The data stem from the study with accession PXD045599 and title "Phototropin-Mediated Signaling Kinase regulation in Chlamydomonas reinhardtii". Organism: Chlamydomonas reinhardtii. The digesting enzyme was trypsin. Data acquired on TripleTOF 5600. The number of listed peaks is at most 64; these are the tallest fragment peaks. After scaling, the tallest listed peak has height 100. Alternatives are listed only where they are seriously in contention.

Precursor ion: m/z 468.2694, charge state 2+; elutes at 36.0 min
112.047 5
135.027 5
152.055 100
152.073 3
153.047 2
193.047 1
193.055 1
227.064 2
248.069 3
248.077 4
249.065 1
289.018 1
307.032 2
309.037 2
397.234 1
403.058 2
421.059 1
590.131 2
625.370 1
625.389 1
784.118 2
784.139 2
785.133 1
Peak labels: 625.370 (y(6)); 397.234 (y(8)++)
Assignment: AAPAPPVANK
How sure: 0.60
Close rivals: other, probability 0.40
Observed mass: 934.524 Da